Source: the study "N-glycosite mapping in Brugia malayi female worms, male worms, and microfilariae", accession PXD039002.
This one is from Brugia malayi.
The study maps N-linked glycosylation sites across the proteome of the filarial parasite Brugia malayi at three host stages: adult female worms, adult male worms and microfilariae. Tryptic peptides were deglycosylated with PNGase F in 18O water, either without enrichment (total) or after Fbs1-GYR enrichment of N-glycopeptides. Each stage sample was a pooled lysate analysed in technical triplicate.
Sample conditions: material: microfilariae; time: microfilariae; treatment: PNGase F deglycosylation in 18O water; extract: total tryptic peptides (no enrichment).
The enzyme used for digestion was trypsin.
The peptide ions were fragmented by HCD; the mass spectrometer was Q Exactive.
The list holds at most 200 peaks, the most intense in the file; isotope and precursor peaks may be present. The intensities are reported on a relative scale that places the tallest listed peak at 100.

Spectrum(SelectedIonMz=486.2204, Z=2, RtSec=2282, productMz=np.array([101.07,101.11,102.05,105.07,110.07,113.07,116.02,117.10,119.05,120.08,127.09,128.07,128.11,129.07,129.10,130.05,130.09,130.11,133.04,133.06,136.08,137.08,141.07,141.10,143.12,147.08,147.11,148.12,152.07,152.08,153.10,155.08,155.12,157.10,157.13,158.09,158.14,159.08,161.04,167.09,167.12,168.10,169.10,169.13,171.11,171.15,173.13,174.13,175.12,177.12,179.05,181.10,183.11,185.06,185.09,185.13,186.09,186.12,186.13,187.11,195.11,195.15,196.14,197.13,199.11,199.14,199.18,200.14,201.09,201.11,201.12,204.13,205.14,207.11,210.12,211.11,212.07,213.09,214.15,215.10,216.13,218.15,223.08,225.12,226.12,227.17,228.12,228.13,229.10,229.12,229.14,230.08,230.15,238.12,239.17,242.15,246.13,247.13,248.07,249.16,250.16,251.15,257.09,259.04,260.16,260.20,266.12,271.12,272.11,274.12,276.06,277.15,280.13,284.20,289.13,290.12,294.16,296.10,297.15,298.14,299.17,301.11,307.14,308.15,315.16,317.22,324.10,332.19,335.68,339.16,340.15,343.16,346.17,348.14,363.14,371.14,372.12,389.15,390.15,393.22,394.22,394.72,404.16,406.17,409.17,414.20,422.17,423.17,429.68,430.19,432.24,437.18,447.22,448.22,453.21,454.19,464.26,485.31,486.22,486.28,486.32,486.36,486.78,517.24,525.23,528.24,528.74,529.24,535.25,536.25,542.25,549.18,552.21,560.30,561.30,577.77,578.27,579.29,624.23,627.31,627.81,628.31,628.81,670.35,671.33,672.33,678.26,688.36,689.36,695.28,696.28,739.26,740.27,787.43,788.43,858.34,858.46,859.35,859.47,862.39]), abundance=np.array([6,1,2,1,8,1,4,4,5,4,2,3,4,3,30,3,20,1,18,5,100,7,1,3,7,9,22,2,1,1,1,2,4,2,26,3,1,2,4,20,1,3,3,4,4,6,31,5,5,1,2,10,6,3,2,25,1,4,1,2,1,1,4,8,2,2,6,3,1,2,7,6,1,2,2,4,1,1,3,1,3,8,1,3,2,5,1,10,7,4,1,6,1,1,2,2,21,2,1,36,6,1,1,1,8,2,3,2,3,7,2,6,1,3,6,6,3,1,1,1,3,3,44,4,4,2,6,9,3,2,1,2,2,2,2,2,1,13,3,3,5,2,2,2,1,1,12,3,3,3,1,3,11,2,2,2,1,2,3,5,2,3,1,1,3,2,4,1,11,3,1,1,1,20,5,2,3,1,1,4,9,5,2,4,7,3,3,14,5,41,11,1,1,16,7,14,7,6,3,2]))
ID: LYC[+57.0215]LDC[+57.0215]K (99%)
Share of listed intensity explained: 40% | Bonds covered: 6 of 6 | Stretches of unproven order: none
Explained peaks: imm. K = 101.11; y1-H2O = 129.10; y1-NH3 = 130.09; y1-H2O 13C = 130.11; imm. C(cam) = 133.04; imm. Y = 136.08; imm. Y 13C = 137.08; y1 = 147.11; y1 13C = 148.12; a2 = 249.16; a2 13C = 250.16; b2 = 277.15; y2-H2O = 289.13; y2-NH3 = 290.12; y2 = 307.14; y2 13C = 308.15; y5++ = 348.14; int(C[+57.0215]LD) = 389.15; int(C[+57.0215]LD) 13C = 390.15; y3-H2O = 404.16; y3 = 422.17; y3 13C = 423.17; y6++ = 429.68; b3 = 437.18; y4-H2O = 517.24; y4 = 535.25; y4 13C = 536.25; int(C[+57.0215]LDC[+57.0215]) = 549.18; int(YC[+57.0215]LD) = 552.21; y5-NH3 = 678.26; y5 = 695.28; y5 13C = 696.28; y6 = 858.34; y6 13C = 859.35